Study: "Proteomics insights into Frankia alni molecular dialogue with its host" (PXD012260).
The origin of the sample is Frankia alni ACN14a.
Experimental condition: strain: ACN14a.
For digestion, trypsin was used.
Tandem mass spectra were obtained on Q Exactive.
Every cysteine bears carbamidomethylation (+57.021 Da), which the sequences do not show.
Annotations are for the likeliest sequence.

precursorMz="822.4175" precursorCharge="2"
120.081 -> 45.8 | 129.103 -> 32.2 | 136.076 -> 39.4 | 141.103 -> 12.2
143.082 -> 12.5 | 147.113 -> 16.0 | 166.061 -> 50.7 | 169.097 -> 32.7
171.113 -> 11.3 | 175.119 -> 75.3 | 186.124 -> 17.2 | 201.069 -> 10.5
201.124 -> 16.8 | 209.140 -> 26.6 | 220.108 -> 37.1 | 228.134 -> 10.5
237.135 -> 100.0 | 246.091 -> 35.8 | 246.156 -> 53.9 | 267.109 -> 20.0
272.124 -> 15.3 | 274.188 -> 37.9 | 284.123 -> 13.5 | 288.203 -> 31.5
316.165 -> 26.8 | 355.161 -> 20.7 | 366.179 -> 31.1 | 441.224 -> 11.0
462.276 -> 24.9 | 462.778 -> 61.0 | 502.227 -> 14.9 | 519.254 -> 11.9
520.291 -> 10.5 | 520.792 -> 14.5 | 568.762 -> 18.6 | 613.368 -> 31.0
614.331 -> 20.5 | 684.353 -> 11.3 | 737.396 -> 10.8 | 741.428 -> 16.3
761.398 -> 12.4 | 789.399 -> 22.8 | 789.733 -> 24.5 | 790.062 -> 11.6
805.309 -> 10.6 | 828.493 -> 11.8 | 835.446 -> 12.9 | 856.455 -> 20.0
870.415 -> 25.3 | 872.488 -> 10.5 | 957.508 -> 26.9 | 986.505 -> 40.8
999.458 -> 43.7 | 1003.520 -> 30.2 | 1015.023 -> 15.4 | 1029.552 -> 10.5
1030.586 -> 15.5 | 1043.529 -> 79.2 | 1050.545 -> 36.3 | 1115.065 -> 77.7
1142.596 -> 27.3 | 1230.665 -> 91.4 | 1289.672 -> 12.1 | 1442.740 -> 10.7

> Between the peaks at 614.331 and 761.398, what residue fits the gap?
The difference is 147.067, which corresponds to phenylalanine (F), residue mass 147.068.

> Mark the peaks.
y1 +R = 175.119 | y2 +V = 274.188 | y5 +PQD = 614.331 | y6 +F = 761.398 | y9 +PGA = 986.505 | y10 +G = 1043.529 | y11 +V = 1142.596 | y12 +F = 1289.672 | b3 +DAP = 284.123 | b4 +A = 355.161 | b5 +F = 502.227 | int. PAF = 316.165 | imm. F = 120.081

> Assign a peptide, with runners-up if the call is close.
DAPAFVGPGAFPQDVR (highly likely)

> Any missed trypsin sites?
The peptide contains none.